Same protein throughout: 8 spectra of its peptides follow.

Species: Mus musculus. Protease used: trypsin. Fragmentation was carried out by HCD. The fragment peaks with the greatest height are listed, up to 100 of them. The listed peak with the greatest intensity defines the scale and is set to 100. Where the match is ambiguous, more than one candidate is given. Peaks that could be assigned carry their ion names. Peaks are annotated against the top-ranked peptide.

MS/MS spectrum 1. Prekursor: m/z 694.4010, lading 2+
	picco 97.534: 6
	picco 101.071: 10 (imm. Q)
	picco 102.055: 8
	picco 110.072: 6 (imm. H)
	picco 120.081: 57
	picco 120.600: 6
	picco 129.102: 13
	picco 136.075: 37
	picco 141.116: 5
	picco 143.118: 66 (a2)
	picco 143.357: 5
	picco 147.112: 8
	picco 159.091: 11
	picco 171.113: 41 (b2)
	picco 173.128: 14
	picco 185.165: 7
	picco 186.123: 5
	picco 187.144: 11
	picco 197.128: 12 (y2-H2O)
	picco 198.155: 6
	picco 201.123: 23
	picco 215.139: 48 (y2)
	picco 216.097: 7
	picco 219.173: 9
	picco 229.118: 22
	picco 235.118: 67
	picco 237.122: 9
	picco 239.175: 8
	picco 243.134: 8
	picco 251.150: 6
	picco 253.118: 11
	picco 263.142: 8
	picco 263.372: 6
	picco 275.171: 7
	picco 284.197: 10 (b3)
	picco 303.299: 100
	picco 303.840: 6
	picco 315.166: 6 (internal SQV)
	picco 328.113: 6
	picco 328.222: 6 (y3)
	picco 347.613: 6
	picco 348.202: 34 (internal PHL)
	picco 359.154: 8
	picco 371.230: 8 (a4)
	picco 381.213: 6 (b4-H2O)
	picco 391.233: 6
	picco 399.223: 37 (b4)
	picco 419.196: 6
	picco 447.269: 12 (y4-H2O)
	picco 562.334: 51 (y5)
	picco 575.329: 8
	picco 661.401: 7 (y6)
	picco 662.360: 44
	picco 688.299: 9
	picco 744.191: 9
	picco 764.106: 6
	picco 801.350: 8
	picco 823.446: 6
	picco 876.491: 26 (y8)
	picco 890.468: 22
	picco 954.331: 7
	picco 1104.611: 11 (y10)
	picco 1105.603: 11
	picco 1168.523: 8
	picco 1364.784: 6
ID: GIIDLSQVPHLPV (99%)

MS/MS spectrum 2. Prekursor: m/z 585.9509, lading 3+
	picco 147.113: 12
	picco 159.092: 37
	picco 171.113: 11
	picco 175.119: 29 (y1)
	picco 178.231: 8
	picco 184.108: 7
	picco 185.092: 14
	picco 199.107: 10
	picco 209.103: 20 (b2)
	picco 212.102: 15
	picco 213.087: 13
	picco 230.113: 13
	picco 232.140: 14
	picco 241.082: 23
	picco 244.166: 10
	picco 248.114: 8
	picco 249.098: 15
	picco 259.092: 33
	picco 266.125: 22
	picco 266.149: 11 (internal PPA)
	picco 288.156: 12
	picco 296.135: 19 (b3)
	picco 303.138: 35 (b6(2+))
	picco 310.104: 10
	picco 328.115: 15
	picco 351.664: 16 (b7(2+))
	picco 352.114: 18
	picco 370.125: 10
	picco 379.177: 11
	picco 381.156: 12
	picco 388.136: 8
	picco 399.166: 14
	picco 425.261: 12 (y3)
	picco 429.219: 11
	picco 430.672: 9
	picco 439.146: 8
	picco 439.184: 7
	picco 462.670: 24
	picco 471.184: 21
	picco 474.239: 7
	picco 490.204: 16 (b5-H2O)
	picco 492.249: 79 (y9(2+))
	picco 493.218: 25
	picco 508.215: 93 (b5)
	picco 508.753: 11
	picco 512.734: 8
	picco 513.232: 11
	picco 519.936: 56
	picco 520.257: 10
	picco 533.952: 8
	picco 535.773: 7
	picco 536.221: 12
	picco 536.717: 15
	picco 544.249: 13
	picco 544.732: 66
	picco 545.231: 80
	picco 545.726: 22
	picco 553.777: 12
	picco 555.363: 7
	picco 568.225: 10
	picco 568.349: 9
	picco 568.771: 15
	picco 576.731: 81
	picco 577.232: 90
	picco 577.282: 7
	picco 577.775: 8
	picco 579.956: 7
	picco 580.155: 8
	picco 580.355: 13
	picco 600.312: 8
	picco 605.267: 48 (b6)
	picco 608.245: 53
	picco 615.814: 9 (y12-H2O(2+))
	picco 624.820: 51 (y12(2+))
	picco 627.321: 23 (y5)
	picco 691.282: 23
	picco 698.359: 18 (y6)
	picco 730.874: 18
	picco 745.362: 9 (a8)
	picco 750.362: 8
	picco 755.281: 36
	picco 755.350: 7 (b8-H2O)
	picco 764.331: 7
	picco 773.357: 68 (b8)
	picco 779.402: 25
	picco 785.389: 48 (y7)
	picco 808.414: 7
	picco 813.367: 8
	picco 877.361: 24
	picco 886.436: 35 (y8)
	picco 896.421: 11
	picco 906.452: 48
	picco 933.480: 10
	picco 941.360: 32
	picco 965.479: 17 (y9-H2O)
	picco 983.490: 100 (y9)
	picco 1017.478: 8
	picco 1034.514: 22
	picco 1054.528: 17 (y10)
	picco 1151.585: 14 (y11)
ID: HASPDPPAPTSASDLHR (99%)

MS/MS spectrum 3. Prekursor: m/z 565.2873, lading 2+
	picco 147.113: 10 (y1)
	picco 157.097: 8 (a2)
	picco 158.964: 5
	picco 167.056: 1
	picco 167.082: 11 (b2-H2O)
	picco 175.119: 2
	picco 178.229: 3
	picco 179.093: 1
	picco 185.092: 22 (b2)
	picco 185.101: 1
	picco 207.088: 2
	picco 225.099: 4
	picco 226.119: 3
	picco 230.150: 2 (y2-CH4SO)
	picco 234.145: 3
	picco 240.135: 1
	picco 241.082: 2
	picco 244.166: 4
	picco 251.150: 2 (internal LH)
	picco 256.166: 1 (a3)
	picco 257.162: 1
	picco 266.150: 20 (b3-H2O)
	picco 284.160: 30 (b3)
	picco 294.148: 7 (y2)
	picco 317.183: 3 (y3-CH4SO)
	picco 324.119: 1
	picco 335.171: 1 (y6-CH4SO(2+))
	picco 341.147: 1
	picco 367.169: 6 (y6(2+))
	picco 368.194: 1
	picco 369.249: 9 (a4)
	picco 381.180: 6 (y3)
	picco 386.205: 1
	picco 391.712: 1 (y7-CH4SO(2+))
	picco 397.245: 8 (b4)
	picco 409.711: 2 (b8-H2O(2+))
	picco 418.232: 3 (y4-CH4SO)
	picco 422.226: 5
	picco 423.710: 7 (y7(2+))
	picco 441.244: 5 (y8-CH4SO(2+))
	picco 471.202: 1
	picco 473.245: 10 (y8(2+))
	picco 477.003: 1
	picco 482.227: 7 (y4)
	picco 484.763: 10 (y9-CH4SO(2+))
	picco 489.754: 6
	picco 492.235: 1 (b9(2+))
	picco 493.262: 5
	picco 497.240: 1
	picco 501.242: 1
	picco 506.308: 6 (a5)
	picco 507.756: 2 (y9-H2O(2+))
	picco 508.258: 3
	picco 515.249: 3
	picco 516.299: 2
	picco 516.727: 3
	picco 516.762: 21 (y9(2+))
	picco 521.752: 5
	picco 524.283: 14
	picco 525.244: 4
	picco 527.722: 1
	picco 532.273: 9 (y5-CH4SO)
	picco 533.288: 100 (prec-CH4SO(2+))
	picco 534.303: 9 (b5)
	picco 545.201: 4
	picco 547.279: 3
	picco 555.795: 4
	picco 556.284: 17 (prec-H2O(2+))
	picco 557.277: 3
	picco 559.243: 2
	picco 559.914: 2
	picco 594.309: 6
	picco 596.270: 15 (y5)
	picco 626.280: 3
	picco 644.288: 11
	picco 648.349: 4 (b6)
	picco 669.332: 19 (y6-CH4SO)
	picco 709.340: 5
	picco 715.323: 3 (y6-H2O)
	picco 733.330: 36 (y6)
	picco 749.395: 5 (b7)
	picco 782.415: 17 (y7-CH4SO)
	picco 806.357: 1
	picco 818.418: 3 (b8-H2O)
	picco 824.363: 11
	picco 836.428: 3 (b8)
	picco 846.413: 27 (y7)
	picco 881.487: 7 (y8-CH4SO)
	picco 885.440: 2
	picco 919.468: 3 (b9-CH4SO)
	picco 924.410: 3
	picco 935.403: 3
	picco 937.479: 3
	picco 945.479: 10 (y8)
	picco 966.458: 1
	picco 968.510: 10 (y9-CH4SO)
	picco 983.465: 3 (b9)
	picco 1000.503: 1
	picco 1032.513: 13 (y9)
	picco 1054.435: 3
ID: PSVLHNTSM(ox)K (99%)

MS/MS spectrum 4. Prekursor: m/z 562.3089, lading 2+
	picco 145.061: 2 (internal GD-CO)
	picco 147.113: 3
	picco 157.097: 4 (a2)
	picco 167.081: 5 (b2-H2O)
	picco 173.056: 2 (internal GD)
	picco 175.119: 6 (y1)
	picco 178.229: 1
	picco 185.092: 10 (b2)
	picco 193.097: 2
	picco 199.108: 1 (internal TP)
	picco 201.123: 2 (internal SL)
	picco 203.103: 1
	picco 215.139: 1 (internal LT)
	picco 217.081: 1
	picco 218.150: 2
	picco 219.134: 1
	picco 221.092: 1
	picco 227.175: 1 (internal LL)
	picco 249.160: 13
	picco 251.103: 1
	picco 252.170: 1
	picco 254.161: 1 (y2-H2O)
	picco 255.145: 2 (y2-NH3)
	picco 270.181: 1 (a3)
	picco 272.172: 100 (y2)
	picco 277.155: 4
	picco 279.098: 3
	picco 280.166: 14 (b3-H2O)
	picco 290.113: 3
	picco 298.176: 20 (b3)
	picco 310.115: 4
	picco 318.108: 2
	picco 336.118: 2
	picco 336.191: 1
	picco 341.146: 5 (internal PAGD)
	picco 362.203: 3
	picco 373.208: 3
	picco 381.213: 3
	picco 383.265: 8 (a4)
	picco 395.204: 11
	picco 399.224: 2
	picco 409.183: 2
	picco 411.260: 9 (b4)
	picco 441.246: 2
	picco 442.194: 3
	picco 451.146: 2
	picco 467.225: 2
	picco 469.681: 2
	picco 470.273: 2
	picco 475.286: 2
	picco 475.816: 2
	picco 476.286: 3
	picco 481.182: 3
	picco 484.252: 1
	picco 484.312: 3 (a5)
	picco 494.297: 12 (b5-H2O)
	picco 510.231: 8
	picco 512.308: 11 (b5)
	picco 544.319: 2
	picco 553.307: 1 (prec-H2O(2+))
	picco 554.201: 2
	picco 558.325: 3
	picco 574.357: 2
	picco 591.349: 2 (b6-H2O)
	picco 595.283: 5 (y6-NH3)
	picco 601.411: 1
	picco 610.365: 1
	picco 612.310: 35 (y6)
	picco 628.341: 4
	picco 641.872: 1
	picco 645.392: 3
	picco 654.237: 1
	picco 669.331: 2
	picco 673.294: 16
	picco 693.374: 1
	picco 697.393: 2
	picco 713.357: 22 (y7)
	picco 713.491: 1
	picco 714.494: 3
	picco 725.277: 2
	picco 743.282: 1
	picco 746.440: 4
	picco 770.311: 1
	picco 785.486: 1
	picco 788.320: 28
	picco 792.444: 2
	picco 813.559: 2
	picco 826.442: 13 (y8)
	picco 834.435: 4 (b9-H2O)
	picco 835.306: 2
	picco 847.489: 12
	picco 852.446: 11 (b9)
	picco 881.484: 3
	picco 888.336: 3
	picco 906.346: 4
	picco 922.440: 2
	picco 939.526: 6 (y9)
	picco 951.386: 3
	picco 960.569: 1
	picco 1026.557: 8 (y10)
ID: PSLLTPAGDPR (99%)

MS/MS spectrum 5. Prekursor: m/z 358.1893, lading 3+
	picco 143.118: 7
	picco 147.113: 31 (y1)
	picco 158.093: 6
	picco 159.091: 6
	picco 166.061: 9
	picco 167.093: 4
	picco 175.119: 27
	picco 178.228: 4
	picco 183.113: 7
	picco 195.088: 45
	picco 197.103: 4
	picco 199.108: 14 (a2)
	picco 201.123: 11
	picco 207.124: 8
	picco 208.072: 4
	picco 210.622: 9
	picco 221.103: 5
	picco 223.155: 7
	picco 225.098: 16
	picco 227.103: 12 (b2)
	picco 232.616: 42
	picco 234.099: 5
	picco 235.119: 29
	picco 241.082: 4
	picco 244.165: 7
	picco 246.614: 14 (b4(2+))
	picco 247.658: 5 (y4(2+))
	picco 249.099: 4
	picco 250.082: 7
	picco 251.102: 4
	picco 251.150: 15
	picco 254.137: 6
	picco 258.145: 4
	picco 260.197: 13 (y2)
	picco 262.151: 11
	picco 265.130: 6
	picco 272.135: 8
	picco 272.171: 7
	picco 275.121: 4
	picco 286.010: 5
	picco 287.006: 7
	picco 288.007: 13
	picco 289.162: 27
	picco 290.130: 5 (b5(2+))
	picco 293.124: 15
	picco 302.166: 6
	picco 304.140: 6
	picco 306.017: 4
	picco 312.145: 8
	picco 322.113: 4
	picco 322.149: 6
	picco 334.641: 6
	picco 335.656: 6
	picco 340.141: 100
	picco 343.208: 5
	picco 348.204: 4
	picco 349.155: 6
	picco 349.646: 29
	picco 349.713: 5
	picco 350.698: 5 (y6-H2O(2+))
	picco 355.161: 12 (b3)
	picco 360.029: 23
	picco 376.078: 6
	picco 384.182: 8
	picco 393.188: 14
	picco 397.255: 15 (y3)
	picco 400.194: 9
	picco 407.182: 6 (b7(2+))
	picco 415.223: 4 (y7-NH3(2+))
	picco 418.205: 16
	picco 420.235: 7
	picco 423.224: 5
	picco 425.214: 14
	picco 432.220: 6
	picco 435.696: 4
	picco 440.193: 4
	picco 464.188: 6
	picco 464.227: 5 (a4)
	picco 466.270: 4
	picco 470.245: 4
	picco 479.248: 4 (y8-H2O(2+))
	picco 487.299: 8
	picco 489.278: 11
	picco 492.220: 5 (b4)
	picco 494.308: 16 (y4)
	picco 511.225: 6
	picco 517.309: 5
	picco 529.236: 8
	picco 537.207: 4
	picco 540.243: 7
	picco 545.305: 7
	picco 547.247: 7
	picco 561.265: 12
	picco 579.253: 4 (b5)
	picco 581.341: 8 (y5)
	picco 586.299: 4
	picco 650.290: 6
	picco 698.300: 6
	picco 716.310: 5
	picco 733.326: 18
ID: PEQHSPHLK (99%)

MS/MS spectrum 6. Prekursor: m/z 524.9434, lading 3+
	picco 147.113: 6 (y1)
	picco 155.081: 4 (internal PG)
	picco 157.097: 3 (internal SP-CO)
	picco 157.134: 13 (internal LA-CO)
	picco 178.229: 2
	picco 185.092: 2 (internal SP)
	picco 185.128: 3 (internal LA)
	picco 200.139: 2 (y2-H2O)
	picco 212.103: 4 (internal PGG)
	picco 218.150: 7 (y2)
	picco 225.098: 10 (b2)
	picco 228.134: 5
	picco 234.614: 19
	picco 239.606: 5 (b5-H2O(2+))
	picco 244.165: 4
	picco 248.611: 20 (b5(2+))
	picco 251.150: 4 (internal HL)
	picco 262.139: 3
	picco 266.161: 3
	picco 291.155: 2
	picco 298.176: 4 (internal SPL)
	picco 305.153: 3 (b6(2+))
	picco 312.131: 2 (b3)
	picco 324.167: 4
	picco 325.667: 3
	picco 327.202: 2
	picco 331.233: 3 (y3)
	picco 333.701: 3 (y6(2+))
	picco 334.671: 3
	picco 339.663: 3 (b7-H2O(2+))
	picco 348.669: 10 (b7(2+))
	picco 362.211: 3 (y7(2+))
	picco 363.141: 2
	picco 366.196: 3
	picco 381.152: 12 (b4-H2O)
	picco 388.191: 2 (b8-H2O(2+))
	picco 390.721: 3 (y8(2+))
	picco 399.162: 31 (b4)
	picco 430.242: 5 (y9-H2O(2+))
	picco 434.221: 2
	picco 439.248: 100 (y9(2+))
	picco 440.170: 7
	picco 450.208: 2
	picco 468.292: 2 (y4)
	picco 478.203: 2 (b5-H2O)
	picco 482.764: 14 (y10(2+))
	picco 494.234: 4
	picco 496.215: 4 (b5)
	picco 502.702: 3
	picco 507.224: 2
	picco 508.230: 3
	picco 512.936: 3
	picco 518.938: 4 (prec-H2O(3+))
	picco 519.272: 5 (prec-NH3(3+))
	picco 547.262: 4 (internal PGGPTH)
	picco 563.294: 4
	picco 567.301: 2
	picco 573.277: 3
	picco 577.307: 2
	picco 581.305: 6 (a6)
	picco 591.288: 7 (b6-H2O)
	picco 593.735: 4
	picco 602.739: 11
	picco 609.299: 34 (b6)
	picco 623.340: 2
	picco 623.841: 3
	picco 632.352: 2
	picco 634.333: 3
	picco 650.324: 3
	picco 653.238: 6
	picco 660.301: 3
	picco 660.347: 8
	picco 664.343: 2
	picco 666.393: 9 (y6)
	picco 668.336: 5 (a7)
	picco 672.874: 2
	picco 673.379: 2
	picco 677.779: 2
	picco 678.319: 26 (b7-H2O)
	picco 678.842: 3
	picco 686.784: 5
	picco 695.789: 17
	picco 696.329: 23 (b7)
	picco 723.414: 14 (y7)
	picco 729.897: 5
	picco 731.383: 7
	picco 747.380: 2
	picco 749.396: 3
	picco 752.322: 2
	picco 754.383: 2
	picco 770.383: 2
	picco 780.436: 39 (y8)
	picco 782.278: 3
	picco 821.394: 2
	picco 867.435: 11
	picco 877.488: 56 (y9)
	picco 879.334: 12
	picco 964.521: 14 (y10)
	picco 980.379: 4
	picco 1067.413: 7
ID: HSSSPLSPGGPTHLAK (99%)

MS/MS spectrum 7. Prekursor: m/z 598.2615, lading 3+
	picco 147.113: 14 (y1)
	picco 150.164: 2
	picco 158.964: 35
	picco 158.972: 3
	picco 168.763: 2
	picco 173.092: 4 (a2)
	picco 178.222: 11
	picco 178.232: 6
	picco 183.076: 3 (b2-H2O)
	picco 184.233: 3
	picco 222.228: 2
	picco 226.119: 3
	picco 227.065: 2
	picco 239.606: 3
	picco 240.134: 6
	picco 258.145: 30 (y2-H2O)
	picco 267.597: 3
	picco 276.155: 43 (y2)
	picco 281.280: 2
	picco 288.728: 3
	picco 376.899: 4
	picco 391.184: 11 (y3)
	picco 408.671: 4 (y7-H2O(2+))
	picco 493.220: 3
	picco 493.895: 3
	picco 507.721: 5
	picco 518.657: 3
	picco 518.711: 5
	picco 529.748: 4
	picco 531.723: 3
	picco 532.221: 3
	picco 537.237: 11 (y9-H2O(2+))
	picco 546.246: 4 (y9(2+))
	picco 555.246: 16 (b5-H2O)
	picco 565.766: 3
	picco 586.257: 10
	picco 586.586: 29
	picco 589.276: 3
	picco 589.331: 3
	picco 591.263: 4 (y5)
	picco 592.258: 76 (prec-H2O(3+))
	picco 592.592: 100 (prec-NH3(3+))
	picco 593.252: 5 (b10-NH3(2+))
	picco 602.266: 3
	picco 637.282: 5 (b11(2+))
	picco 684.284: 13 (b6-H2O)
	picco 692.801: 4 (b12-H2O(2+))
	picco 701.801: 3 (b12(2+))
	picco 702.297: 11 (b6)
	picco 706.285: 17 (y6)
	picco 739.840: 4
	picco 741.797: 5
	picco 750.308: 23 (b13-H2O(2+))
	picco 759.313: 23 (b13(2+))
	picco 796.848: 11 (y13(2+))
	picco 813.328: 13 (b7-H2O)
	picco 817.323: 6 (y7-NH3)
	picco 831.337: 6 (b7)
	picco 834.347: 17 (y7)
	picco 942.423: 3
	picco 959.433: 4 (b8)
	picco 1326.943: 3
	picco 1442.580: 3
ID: EADKEEEKQDAEN(deam)EK (99%)

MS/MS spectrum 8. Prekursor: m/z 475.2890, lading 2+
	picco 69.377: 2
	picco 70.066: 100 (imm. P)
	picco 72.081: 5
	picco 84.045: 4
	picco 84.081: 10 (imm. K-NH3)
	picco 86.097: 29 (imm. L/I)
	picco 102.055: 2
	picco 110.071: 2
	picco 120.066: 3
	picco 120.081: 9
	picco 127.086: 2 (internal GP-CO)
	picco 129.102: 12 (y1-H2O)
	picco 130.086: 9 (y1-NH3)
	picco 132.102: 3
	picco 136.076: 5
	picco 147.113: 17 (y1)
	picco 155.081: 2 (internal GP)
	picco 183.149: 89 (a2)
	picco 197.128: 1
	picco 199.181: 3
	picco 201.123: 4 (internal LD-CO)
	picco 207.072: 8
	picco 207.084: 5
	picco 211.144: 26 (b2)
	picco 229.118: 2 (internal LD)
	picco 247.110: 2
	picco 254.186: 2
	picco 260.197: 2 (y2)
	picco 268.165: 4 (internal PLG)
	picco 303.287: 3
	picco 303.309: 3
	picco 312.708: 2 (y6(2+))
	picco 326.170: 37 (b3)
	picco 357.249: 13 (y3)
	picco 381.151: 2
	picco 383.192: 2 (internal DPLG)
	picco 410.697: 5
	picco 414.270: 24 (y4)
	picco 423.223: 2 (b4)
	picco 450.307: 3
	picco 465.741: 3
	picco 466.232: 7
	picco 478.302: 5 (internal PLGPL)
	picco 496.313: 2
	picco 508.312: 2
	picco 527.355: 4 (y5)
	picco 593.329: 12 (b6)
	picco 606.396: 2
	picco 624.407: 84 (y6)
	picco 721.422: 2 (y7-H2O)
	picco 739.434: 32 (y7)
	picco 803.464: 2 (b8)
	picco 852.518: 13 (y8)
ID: PLDPLGPLK (99%)

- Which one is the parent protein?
  Nuclear receptor corepressor 2 (Ncor2, Q9WU42).